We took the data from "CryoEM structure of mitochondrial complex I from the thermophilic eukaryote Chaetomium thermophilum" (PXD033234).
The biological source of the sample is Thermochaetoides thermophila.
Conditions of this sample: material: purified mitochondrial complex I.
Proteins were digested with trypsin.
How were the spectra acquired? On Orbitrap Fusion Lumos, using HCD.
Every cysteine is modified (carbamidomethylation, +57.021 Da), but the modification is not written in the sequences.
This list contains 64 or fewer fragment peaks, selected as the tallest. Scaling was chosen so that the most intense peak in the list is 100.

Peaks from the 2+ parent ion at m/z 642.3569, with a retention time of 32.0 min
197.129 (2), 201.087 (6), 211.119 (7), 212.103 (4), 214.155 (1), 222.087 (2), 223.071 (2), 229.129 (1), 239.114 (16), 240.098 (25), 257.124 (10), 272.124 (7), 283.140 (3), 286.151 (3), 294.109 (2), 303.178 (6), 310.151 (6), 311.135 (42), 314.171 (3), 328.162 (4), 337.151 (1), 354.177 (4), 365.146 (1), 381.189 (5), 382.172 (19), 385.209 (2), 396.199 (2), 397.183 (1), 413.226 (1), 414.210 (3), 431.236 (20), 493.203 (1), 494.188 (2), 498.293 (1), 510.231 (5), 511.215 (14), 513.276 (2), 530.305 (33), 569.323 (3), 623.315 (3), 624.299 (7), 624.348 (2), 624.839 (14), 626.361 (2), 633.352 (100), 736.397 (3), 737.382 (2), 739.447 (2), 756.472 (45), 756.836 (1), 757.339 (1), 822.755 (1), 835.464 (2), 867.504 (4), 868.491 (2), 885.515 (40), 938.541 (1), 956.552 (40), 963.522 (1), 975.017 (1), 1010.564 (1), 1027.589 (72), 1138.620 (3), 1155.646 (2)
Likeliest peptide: QQAAELLVQQR
Match confidence: 99%
Mods: none
Molecular formula: C54H94N18O18
Explained intensity: 91%
Bond coverage: 8 of 10
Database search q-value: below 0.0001
Neutral mass: 1282.699 Da
Annotated peaks: y2 (303.178) | y3 (431.236) | y4 (530.305) | y6 (756.472) | y7 (885.515) | y8 (956.552) | y9 (1027.589) | y10 (1155.646) | b2 (257.124) | b3 (328.162) | y2-NH3 (286.151) | y3-H2O (413.226) | y3-NH3 (414.210) | y4-NH3 (513.276) | y5-NH3 (626.361) | y6-NH3 (739.447) | y7-H2O (867.504) | y7-NH3 (868.491) | y8-H2O (938.541) | y9-NH3 (1010.564) | y10-NH3 (1138.620) | y10-H2O++ (569.323) | b2-H2O (239.114) | b2-NH3 (240.098) | b3-H2O (310.151) | b3-NH3 (311.135) | b4-H2O (381.189) | b4-NH3 (382.172) | b5-H2O (510.231) | b5-NH3 (511.215) | b6-H2O (623.315) | b6-NH3 (624.299) | b7-H2O (736.397) | b7-NH3 (737.382) | b8-H2O (835.464) | b9-H2O (963.522) | a2 (229.129) | precursor-H2O++ (633.352) | AE internal (201.087) | AAE internal (272.124) | AEL internal (314.171) | AAEL internal (385.209)